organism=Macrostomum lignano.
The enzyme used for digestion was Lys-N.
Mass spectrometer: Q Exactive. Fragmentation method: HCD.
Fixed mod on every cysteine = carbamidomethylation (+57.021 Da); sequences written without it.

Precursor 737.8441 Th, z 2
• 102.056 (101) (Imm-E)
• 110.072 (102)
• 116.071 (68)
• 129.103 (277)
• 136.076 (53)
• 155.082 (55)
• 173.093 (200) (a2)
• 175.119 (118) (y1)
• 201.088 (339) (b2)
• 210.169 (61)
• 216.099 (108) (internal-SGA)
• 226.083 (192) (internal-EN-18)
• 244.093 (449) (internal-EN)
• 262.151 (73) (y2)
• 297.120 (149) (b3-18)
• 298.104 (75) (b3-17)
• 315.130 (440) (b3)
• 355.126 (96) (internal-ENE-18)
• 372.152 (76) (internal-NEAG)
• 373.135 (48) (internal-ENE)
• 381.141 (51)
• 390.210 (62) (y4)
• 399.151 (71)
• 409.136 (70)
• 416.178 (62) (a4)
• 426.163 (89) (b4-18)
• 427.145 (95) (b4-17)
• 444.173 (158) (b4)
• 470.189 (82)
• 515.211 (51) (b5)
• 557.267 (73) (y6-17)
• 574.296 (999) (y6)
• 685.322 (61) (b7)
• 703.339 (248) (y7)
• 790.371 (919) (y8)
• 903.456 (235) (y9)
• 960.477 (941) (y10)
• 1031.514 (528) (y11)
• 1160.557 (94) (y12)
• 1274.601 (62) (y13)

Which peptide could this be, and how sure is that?
AENEAGLSEPSGASR
Confidence: very strong